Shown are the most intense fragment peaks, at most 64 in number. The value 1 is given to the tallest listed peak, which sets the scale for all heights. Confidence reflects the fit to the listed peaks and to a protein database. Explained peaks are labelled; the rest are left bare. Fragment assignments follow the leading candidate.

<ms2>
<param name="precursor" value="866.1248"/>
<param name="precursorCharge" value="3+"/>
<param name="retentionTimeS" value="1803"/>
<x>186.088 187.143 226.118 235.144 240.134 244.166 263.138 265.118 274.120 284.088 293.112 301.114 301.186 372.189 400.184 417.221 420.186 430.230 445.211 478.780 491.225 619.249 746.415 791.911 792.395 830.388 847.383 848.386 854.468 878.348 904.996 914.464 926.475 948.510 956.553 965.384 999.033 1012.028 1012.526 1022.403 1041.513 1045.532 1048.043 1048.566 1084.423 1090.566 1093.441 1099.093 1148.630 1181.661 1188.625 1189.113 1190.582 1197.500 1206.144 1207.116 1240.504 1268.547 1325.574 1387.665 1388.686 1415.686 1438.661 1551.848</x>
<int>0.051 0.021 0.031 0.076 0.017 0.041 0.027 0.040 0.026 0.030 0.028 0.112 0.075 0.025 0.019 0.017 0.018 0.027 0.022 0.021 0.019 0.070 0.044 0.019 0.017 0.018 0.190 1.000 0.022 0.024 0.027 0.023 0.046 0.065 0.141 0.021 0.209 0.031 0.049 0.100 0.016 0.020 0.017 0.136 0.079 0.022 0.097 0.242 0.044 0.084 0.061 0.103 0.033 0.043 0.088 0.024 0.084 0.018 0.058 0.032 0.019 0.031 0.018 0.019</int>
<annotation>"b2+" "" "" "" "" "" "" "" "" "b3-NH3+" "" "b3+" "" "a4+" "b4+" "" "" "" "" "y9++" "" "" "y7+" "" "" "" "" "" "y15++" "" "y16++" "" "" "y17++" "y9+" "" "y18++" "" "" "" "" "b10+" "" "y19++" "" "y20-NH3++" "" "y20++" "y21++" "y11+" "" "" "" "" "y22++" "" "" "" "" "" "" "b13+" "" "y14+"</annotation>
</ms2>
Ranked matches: {"GQDVTVTSTRPC(cam)IPQPLGLSSNIR": "99%"}
Modifications: carbamidomethylation on C12; Elemental formula: C109H186N34O37S; Calculated mass: 2595.3439 Da; Error: +3.3 ppm; Intensity explained: 34%; Cleavages seen: 12 of 23; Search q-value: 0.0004; Protein: Complement component C7 (C7, A0A384C8U8); Precursor neutral mass: 2595.353 Da; Order not fixed by the main ion series: G1-Q2, P11-I13, P14-Q15, P16-L17, G18-R24

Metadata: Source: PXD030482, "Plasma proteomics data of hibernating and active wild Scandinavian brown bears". Sampled organism(s): Ursus arctos arctos. Proteolytic enzyme: trypsin. Instrument: Q Exactive HF (fragmentation by HCD).